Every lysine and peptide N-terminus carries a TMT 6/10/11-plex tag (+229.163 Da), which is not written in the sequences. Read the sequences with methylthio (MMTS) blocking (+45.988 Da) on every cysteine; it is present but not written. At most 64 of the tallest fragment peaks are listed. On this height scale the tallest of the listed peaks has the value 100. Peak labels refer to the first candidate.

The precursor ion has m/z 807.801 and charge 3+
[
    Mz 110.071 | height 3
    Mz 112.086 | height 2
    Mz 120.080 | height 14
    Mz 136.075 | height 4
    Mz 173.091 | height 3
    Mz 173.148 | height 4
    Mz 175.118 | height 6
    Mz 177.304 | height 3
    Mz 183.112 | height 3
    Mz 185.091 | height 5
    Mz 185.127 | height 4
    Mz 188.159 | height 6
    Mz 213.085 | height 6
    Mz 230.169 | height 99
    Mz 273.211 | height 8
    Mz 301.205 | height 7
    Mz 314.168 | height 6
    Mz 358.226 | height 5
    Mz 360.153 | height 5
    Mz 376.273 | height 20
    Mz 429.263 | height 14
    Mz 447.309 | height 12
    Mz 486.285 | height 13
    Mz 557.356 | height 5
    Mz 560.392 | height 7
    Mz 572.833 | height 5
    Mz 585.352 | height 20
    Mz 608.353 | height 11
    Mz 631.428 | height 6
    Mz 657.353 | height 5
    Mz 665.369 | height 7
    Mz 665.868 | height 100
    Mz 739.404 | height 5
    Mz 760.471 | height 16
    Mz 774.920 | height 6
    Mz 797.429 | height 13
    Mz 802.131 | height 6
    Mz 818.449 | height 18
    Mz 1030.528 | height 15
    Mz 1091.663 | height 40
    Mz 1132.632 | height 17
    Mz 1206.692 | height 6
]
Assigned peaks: 376.273: y1 +K, 447.309: y2 +A, 560.392: y3 +L, 631.428: y4 +A, 760.471: y5 +E, 1091.663: y8 +FAI, 1206.692: y9 +D, 301.205: b1 +A, 429.263: b2 +Q, 572.833: b6(2+), 608.353: b7(2+) +A, 665.868: b8(2+) +D, 739.404: b9(2+) +F, 774.920: b10(2+) +A, 657.353: b8-NH3(2+), 273.211: a1, 185.127: int(AI), 314.168: int(AIE), 120.080: imm F, 230.169: cleaved tag
Assignment: AQTKEQADFAIEALAK
How sure: 50%
Also possible: AQTKEQADFALEALAK, 50%
Mass alone cannot separate the I and L versions.

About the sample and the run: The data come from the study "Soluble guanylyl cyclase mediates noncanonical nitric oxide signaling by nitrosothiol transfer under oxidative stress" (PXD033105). The study's record names Mus musculus and Rattus norvegicus. The digest was prepared with trypsin. What were the spectra measured on? Q Exactive HF.